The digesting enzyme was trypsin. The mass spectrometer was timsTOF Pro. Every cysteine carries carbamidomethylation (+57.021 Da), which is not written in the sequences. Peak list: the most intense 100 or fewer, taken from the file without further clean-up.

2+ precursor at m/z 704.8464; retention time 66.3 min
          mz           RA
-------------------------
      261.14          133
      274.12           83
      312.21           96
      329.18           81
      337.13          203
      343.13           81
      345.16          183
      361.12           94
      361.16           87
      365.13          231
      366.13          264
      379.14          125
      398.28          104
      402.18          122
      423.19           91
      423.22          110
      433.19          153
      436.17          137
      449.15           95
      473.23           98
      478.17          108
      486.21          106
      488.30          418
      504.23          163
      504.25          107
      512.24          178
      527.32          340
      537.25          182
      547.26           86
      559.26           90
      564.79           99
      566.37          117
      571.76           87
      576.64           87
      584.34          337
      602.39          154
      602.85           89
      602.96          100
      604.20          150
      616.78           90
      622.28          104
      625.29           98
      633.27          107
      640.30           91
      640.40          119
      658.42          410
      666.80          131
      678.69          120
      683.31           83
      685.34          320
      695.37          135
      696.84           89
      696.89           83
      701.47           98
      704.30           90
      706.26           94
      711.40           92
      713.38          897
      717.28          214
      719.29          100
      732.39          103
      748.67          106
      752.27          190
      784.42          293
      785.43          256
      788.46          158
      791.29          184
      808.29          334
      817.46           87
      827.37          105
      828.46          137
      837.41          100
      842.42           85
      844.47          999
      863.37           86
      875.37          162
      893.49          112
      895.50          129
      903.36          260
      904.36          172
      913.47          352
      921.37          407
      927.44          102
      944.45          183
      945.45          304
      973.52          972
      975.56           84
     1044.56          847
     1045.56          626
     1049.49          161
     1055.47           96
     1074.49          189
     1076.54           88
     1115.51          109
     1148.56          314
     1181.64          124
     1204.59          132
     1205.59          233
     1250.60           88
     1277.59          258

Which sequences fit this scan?
1. GFCAEGEGLKVEI (prob. 99%)

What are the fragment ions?
261.14 [y2] | 337.13 [a3] | 361.12 [internal CAE] | 365.13 [b3] | 379.14 [internal FCA] | 398.28 [internal GLKV] | 436.17 [b4] | 488.30 [y4] | 640.40 [y6-H2O] | 658.42 [y6] | 808.29 [b8] | 844.47 [y8] | 903.36 [b9-H2O] | 904.36 [b9-H2O M+1] | 921.37 [b9] | 973.52 [y9] | 1044.56 [y10] | 1045.56 [y10 M+1] | 1049.49 [b10] | 1148.56 [b11] | 1204.59 [y11] | 1277.59 [b12]

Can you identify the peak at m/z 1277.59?
m/z 1277.59: b12, the first 12 residues (GFCAEGEGLKVE), charge 1+.

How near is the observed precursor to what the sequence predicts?
Theoretical m/z = 704.8425, thus error = +5.6 ppm.

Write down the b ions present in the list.
b3, b4, b8, b9, b10, b11 and b12.